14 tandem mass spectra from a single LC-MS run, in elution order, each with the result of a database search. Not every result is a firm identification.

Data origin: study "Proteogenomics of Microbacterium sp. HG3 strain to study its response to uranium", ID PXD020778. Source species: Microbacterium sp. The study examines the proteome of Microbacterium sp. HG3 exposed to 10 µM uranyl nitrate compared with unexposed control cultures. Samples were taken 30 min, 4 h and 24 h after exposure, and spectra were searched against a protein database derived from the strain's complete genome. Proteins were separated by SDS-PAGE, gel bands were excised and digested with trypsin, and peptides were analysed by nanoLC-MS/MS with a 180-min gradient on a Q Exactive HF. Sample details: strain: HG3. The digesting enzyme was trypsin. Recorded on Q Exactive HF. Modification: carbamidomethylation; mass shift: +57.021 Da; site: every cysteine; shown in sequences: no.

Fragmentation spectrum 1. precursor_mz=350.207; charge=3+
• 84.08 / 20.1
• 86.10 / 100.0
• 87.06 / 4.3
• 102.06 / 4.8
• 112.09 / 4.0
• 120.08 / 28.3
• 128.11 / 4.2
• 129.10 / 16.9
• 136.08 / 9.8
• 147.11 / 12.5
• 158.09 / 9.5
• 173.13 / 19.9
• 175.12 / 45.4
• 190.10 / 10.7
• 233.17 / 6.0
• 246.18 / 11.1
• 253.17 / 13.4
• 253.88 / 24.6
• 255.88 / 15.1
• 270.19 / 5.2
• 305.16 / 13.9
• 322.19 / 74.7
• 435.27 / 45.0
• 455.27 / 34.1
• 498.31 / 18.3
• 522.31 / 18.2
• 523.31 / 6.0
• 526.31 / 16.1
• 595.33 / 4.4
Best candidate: LRANASLFR as its M+1 isotope (confidence 99%)
PTMs: none | Intensity explained: 70% | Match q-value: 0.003 | Order not shown by the fragments: L1-R2, A3-N4
Fragment ions:
• 84.08 / 20.1 n/a
• 86.10 / 100.0 imm. L/I
• 87.06 / 4.3 imm. N
• 102.06 / 4.8 n/a
• 112.09 / 4.0 imm. R-NH3
• 120.08 / 28.3 imm. F
• 128.11 / 4.2 n/a
• 129.10 / 16.9 n/a
• 136.08 / 9.8 n/a
• 147.11 / 12.5 n/a
• 158.09 / 9.5 y1-NH3
• 173.13 / 19.9 n/a
• 175.12 / 45.4 y1
• 190.10 / 10.7 n/a
• 233.17 / 6.0 n/a
• 246.18 / 11.1 n/a
• 253.17 / 13.4 b2-NH3
• 253.88 / 24.6 n/a
• 255.88 / 15.1 n/a
• 270.19 / 5.2 b2
• 305.16 / 13.9 y2-NH3
• 322.19 / 74.7 y2
• 435.27 / 45.0 y3
• 455.27 / 34.1 b4
• 498.31 / 18.3 a5
• 522.31 / 18.2 n/a
• 523.31 / 6.0 n/a
• 526.31 / 16.1 b5
• 595.33 / 4.4 b6-H2O

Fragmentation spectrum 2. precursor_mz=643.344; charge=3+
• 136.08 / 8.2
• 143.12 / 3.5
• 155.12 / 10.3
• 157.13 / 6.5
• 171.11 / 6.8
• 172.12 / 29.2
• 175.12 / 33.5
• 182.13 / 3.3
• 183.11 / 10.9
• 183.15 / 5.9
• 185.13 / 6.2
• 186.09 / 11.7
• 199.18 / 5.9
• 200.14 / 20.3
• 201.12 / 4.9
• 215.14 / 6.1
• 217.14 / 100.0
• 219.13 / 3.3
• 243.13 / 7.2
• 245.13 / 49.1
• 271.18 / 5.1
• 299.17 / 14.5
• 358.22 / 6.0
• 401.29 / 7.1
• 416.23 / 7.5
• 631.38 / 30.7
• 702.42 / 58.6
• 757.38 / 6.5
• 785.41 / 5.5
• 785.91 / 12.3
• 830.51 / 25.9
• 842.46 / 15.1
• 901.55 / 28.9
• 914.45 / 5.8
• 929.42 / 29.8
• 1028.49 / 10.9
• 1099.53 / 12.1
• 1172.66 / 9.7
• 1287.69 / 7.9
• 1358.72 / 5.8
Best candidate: MLLGQVNAAVGATERPGSR as its M+1 isotope (confidence 45%); MLLGQVN(+0.98)AAVGATERPGSR (confidence 10%)
Deamidation and a 13C precursor both add about 1 Da.
Fragment ions for the first candidate:
• 136.08 / 8.2 n/a
• 143.12 / 3.5 n/a
• 155.12 / 10.3 n/a
• 157.13 / 6.5 n/a
• 171.11 / 6.8 n/a
• 172.12 / 29.2 n/a
• 175.12 / 33.5 y1
• 182.13 / 3.3 n/a
• 183.11 / 10.9 n/a
• 183.15 / 5.9 n/a
• 185.13 / 6.2 n/a
• 186.09 / 11.7 n/a
• 199.18 / 5.9 n/a
• 200.14 / 20.3 n/a
• 201.12 / 4.9 n/a
• 215.14 / 6.1 n/a
• 217.14 / 100.0 a2
• 219.13 / 3.3 n/a
• 243.13 / 7.2 n/a
• 245.13 / 49.1 b2
• 271.18 / 5.1 n/a
• 299.17 / 14.5 int. LGQ
• 358.22 / 6.0 b3
• 401.29 / 7.1 n/a
• 416.23 / 7.5 y4
• 631.38 / 30.7 n/a
• 702.42 / 58.6 n/a
• 757.38 / 6.5 n/a
• 785.41 / 5.5 y16++
• 785.91 / 12.3 y16++ isotope
• 830.51 / 25.9 n/a
• 842.46 / 15.1 n/a
• 901.55 / 28.9 n/a
• 914.45 / 5.8 n/a
• 929.42 / 29.8 n/a
• 1028.49 / 10.9 n/a
• 1099.53 / 12.1 n/a
• 1172.66 / 9.7 n/a
• 1287.69 / 7.9 n/a
• 1358.72 / 5.8 n/a

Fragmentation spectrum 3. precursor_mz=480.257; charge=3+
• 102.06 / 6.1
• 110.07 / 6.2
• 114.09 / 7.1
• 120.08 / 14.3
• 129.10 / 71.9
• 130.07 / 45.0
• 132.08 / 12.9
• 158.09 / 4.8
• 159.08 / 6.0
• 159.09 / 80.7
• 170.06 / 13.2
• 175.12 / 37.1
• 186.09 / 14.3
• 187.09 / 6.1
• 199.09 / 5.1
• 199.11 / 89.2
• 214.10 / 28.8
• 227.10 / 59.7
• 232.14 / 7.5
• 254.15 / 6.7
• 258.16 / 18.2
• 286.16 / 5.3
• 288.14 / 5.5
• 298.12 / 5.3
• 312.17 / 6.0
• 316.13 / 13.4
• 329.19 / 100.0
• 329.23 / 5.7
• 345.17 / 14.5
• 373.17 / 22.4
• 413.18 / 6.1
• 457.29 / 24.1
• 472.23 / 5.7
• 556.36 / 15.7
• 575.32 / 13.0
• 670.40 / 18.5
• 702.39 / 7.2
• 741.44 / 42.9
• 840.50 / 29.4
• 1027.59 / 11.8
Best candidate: PEWWVANVKPGR (confidence 99%)
PTMs: none | Intensity explained: 71% | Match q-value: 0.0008 | Order not shown by the fragments: P1-E2
Fragment ions:
• 102.06 / 6.1 imm. E
• 110.07 / 6.2 n/a
• 114.09 / 7.1 n/a
• 120.08 / 14.3 n/a
• 129.10 / 71.9 n/a
• 130.07 / 45.0 n/a
• 132.08 / 12.9 n/a
• 158.09 / 4.8 y1-NH3
• 159.08 / 6.0 n/a
• 159.09 / 80.7 imm. W
• 170.06 / 13.2 n/a
• 175.12 / 37.1 y1
• 186.09 / 14.3 int. AN
• 187.09 / 6.1 n/a
• 199.09 / 5.1 n/a
• 199.11 / 89.2 a2
• 214.10 / 28.8 n/a
• 227.10 / 59.7 b2
• 232.14 / 7.5 y2
• 254.15 / 6.7 n/a
• 258.16 / 18.2 int. WV-CO
• 286.16 / 5.3 int. WV
• 288.14 / 5.5 int. EW-CO
• 298.12 / 5.3 int. EW-H2O
• 312.17 / 6.0 y3-NH3
• 316.13 / 13.4 int. EW
• 329.19 / 100.0 y3
• 329.23 / 5.7 n/a
• 345.17 / 14.5 int. WW-CO
• 373.17 / 22.4 int. WW
• 413.18 / 6.1 b3
• 457.29 / 24.1 y4
• 472.23 / 5.7 int. WWV
• 556.36 / 15.7 y5
• 575.32 / 13.0 n/a
• 670.40 / 18.5 y6
• 702.39 / 7.2 n/a
• 741.44 / 42.9 y7
• 840.50 / 29.4 y8
• 1027.59 / 11.8 n/a

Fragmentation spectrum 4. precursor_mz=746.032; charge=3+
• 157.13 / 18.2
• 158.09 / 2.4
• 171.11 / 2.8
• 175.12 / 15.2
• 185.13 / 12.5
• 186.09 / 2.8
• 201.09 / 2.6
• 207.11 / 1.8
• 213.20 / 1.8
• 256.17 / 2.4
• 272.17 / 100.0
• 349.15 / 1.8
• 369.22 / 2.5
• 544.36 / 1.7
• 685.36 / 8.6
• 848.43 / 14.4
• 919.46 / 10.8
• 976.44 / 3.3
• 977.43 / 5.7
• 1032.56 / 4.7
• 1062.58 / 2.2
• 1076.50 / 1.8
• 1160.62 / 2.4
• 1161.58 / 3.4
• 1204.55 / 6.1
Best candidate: TPEKDGYN(+0.98)AVQIAYGQIDPR (confidence 70%)
Fragment ions:
• 157.13 / 18.2 int. IA-CO
• 158.09 / 2.4 y1-NH3
• 171.11 / 2.8 a2
• 175.12 / 15.2 y1
• 185.13 / 12.5 int. IA
• 186.09 / 2.8 int. GQ
• 201.09 / 2.6 n/a
• 207.11 / 1.8 n/a
• 213.20 / 1.8 n/a
• 256.17 / 2.4 n/a
• 272.17 / 100.0 y2
• 349.15 / 1.8 int. YGQ
• 369.22 / 2.5 n/a
• 544.36 / 1.7 n/a
• 685.36 / 8.6 y6
• 848.43 / 14.4 y7
• 919.46 / 10.8 y8
• 976.44 / 3.3 n/a
• 977.43 / 5.7 b9
• 1032.56 / 4.7 y9
• 1062.58 / 2.2 n/a
• 1076.50 / 1.8 b10
• 1160.62 / 2.4 y10
• 1161.58 / 3.4 n/a
• 1204.55 / 6.1 b11

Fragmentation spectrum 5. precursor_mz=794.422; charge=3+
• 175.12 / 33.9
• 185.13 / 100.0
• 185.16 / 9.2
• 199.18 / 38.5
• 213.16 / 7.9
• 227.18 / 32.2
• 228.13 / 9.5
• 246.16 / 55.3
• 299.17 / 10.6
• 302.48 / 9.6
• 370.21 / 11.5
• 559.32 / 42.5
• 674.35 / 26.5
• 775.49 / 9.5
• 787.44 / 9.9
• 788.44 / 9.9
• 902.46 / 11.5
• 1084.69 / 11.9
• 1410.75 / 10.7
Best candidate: IALNADKPLREAADDIDAIEAR as its M+1 isotope (confidence 90%)
PTMs: none | Intensity explained: 69% | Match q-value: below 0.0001 | Order not shown by the fragments: I1-A2, L3-D14, A18-E20
Fragment ions:
• 175.12 / 33.9 y1
• 185.13 / 100.0 b2
• 185.16 / 9.2 n/a
• 199.18 / 38.5 n/a
• 213.16 / 7.9 n/a
• 227.18 / 32.2 n/a
• 228.13 / 9.5 int. LN
• 246.16 / 55.3 y2
• 299.17 / 10.6 int. ALN
• 302.48 / 9.6 n/a
• 370.21 / 11.5 int. ALNA
• 559.32 / 42.5 y5
• 674.35 / 26.5 y6
• 775.49 / 9.5 n/a
• 787.44 / 9.9 y7
• 788.44 / 9.9 n/a
• 902.46 / 11.5 y8
• 1084.69 / 11.9 n/a
• 1410.75 / 10.7 n/a

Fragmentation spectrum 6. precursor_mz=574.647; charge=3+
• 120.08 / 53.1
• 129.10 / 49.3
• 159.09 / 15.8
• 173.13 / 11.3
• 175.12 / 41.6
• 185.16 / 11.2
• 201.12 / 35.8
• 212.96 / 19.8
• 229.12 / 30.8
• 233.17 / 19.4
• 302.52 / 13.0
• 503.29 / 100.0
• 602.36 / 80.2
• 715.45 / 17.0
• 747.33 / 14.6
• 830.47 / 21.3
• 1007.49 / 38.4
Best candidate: FLKN(+0.98)GSMLDIVTQVR (confidence 90%)
PTMs: deamidation on N4 | Intensity explained: 78% | Order not shown by the fragments: F1-L8, T12-V14
Fragment ions:
• 120.08 / 53.1 imm. F
• 129.10 / 49.3 n/a
• 159.09 / 15.8 n/a
• 173.13 / 11.3 int. VT-CO
• 175.12 / 41.6 y1
• 185.16 / 11.2 n/a
• 201.12 / 35.8 int. VT
• 212.96 / 19.8 n/a
• 229.12 / 30.8 int. LD
• 233.17 / 19.4 a2
• 302.52 / 13.0 n/a
• 503.29 / 100.0 y4
• 602.36 / 80.2 y5
• 715.45 / 17.0 y6
• 747.33 / 14.6 n/a
• 830.47 / 21.3 y7
• 1007.49 / 38.4 b9

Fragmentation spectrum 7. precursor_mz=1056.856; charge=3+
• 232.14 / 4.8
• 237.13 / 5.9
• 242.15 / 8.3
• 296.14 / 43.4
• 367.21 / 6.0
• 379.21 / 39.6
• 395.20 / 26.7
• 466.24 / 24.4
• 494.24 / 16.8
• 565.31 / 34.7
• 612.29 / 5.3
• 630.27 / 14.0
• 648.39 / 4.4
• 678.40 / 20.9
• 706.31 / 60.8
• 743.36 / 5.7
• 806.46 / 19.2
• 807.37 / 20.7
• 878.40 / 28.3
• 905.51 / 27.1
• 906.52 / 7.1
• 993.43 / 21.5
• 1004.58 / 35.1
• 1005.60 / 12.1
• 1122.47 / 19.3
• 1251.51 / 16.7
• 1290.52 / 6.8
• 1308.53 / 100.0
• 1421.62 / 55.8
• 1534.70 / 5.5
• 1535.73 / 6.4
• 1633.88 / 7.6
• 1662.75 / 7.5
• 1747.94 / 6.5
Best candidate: TGHVAVLQVVKDEEGAIIGEEDATPDDFGR as its M+1 isotope (confidence 99%)
PTMs: none | Intensity explained: 92% | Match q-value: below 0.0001 | Order not shown by the fragments: T1-H3, K11-E14, G15-A16, P25-D26, G29-R30
Fragment ions:
• 232.14 / 4.8 y2
• 237.13 / 5.9 int. HV
• 242.15 / 8.3 int. LQ
• 296.14 / 43.4 b3
• 367.21 / 6.0 a4
• 379.21 / 39.6 y3
• 395.20 / 26.7 b4
• 466.24 / 24.4 b5
• 494.24 / 16.8 y4
• 565.31 / 34.7 b6
• 612.29 / 5.3 n/a
• 630.27 / 14.0 n/a
• 648.39 / 4.4 n/a
• 678.40 / 20.9 b7
• 706.31 / 60.8 y6
• 743.36 / 5.7 n/a
• 806.46 / 19.2 b8
• 807.37 / 20.7 y7
• 878.40 / 28.3 y8
• 905.51 / 27.1 b9
• 906.52 / 7.1 n/a
• 993.43 / 21.5 y9
• 1004.58 / 35.1 b10
• 1005.60 / 12.1 n/a
• 1122.47 / 19.3 y10
• 1251.51 / 16.7 y11
• 1290.52 / 6.8 y12-H2O
• 1308.53 / 100.0 y12
• 1421.62 / 55.8 y13
• 1534.70 / 5.5 y14
• 1535.73 / 6.4 n/a
• 1633.88 / 7.6 b16
• 1662.75 / 7.5 y16
• 1747.94 / 6.5 n/a

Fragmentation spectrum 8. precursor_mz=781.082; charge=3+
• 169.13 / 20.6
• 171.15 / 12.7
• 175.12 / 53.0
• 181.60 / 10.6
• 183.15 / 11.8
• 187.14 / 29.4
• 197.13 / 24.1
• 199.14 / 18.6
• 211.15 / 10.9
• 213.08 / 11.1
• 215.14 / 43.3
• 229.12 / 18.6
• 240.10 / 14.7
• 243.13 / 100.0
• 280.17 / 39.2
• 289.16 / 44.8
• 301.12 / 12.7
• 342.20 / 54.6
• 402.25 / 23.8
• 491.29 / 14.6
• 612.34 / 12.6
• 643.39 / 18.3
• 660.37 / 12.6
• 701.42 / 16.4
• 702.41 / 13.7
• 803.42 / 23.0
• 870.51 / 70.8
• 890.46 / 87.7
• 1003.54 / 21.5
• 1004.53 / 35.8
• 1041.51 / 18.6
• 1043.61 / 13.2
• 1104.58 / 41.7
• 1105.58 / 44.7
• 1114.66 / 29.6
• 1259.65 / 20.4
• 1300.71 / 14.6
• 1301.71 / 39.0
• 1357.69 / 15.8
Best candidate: LEVVVENADAPVTISCQLLNR as its M+1 isotope (confidence 80%); LEVVVEN(+0.98)ADAPVTISCQLLNR (confidence 15%)
Deamidation and a 13C precursor both add about 1 Da.
Fragment ions for the first candidate:
• 169.13 / 20.6 int. PV-CO
• 171.15 / 12.7 int. VV-CO
• 175.12 / 53.0 y1
• 181.60 / 10.6 n/a
• 183.15 / 11.8 n/a
• 187.14 / 29.4 n/a
• 197.13 / 24.1 int. PV
• 199.14 / 18.6 int. VV
• 211.15 / 10.9 n/a
• 213.08 / 11.1 n/a
• 215.14 / 43.3 a2
• 229.12 / 18.6 int. EV
• 240.10 / 14.7 n/a
• 243.13 / 100.0 b2
• 280.17 / 39.2 n/a
• 289.16 / 44.8 y2
• 301.12 / 12.7 int. NAD
• 342.20 / 54.6 b3
• 402.25 / 23.8 y3
• 491.29 / 14.6 n/a
• 612.34 / 12.6 n/a
• 643.39 / 18.3 y5
• 660.37 / 12.6 n/a
• 701.42 / 16.4 n/a
• 702.41 / 13.7 n/a
• 803.42 / 23.0 y6
• 870.51 / 70.8 n/a
• 890.46 / 87.7 y7
• 1003.54 / 21.5 y8
• 1004.53 / 35.8 n/a
• 1041.51 / 18.6 n/a
• 1043.61 / 13.2 n/a
• 1104.58 / 41.7 y9
• 1105.58 / 44.7 y9 isotope
• 1114.66 / 29.6 n/a
• 1259.65 / 20.4 n/a
• 1300.71 / 14.6 y11
• 1301.71 / 39.0 y11 isotope
• 1357.69 / 15.8 n/a

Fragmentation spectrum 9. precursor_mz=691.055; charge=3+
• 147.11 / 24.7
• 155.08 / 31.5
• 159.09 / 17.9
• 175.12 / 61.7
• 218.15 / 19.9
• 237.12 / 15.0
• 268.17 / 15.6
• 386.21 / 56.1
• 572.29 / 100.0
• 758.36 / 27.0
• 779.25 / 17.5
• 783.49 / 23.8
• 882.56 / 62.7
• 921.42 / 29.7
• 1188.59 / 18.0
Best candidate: KLVILTDVPGLYADWPNR as its M+1 isotope (confidence 90%)
PTMs: none | Intensity explained: 85% | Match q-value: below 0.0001 | Order not shown by the fragments: K1-D7, P9-L11, A13-D14, P16-N17
Fragment ions:
• 147.11 / 24.7 n/a
• 155.08 / 31.5 int. PG
• 159.09 / 17.9 imm. W
• 175.12 / 61.7 y1
• 218.15 / 19.9 n/a
• 237.12 / 15.0 n/a
• 268.17 / 15.6 int. PGL
• 386.21 / 56.1 y3
• 572.29 / 100.0 y4
• 758.36 / 27.0 y6
• 779.25 / 17.5 n/a
• 783.49 / 23.8 b7
• 882.56 / 62.7 b8
• 921.42 / 29.7 y7
• 1188.59 / 18.0 y10

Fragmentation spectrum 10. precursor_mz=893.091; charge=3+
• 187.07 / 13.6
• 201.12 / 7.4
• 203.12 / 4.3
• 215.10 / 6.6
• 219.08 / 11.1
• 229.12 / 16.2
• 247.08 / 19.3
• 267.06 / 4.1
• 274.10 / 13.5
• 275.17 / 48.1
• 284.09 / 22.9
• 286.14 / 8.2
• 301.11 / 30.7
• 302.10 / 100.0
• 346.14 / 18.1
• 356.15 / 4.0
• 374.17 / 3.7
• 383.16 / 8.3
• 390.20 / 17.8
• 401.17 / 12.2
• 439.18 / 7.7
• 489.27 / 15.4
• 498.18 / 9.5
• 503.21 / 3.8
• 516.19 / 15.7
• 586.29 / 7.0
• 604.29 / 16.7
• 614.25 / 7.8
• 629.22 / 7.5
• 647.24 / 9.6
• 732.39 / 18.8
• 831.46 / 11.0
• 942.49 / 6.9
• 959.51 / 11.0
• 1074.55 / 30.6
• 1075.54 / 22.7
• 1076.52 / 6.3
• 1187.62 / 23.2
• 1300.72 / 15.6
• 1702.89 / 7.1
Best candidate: N(+0.98)GEVDMVETGSQELIDQVKDVDGAK (confidence 99%)
PTMs: deamidation on N1 | Intensity explained: 84% | Order not shown by the fragments: N1-E3, V7-E13, G23-K25
Fragment ions:
• 187.07 / 13.6 int. GE
• 201.12 / 7.4 y2-NH3
• 203.12 / 4.3 n/a
• 215.10 / 6.6 int. VD
• 219.08 / 11.1 int. DM-CO
• 229.12 / 16.2 int. EV
• 247.08 / 19.3 int. DM
• 267.06 / 4.1 n/a
• 274.10 / 13.5 a3
• 275.17 / 48.1 y3
• 284.09 / 22.9 b3-H2O
• 286.14 / 8.2 int. GEV
• 301.11 / 30.7 n/a
• 302.10 / 100.0 b3
• 346.14 / 18.1 int. VDM
• 356.15 / 4.0 n/a
• 374.17 / 3.7 int. TGSQ
• 383.16 / 8.3 b4-H2O
• 390.20 / 17.8 y4
• 401.17 / 12.2 b4
• 439.18 / 7.7 n/a
• 489.27 / 15.4 y5
• 498.18 / 9.5 b5-H2O
• 503.21 / 3.8 n/a
• 516.19 / 15.7 b5
• 586.29 / 7.0 y6-H2O
• 604.29 / 16.7 y6
• 614.25 / 7.8 n/a
• 629.22 / 7.5 b6-H2O
• 647.24 / 9.6 b6
• 732.39 / 18.8 y7
• 831.46 / 11.0 y8
• 942.49 / 6.9 y9-NH3
• 959.51 / 11.0 y9
• 1074.55 / 30.6 y10
• 1075.54 / 22.7 n/a
• 1076.52 / 6.3 n/a
• 1187.62 / 23.2 y11
• 1300.72 / 15.6 y12
• 1702.89 / 7.1 n/a

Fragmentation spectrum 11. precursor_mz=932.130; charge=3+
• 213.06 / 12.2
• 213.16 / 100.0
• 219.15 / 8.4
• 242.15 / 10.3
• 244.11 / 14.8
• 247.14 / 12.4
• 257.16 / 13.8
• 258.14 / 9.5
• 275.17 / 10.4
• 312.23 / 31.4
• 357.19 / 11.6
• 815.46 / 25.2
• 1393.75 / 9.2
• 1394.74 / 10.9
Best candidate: IVVLDGGTMVGVGTHEELLETSDTYR as its M+3 isotope (confidence 60%)
Fragment ions:
• 213.06 / 12.2 n/a
• 213.16 / 100.0 b2
• 219.15 / 8.4 n/a
• 242.15 / 10.3 n/a
• 244.11 / 14.8 n/a
• 247.14 / 12.4 n/a
• 257.16 / 13.8 n/a
• 258.14 / 9.5 int. VGT
• 275.17 / 10.4 n/a
• 312.23 / 31.4 b3
• 357.19 / 11.6 n/a
• 815.46 / 25.2 n/a
• 1393.75 / 9.2 n/a
• 1394.74 / 10.9 n/a

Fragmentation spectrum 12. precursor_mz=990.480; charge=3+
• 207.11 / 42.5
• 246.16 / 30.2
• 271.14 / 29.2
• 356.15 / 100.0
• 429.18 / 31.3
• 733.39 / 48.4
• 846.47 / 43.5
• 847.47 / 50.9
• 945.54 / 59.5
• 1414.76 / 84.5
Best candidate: GAAAFAADSAPAMEYEPEEIVISATVEAR as its M+3 isotope (confidence 60%)
Fragment ions:
• 207.11 / 42.5 n/a
• 246.16 / 30.2 y2
• 271.14 / 29.2 b4
• 356.15 / 100.0 int. EPE
• 429.18 / 31.3 int. PAME
• 733.39 / 48.4 y7
• 846.47 / 43.5 y8
• 847.47 / 50.9 y8 isotope
• 945.54 / 59.5 y9
• 1414.76 / 84.5 n/a

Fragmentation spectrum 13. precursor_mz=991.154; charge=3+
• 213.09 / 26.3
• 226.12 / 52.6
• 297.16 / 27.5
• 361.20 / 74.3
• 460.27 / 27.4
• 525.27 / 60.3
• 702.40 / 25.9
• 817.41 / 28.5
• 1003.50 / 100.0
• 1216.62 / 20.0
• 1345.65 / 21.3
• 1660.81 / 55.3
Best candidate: STPDLTTAPQAIDPAFENVWDELVWR (confidence 90%)
PTMs: none | Intensity explained: 100% | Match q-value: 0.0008 | Order not shown by the fragments: S1-D13, P14-F16, N18-V19, E22-L23, W25-R26
Fragment ions:
• 213.09 / 26.3 int. PD
• 226.12 / 52.6 int. PQ
• 297.16 / 27.5 int. APQ
• 361.20 / 74.3 y2
• 460.27 / 27.4 y3
• 525.27 / 60.3 int. PQAID
• 702.40 / 25.9 y5
• 817.41 / 28.5 y6
• 1003.50 / 100.0 y7
• 1216.62 / 20.0 y9
• 1345.65 / 21.3 y10
• 1660.81 / 55.3 y13

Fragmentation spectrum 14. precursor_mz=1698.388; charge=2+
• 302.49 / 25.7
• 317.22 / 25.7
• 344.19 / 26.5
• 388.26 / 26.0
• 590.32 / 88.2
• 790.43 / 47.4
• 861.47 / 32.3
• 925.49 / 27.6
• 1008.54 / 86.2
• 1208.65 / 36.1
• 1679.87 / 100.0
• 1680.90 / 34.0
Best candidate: TELVASIASATGQSQATVSGVLDSLFATVSDAVAK as its M+1 isotope (confidence 90%)
PTMs: none | Intensity explained: 89% | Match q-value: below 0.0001 | Order not shown by the fragments: T1-L3, V4-V18, S19-D23, S24-L25, T28-V29, S30-D31, V33-K35
Fragment ions:
• 302.49 / 25.7 n/a
• 317.22 / 25.7 y3
• 344.19 / 26.5 b3
• 388.26 / 26.0 y4
• 590.32 / 88.2 y6
• 790.43 / 47.4 y8
• 861.47 / 32.3 y9
• 925.49 / 27.6 b10-H2O
• 1008.54 / 86.2 y10
• 1208.65 / 36.1 y12
• 1679.87 / 100.0 y17
• 1680.90 / 34.0 n/a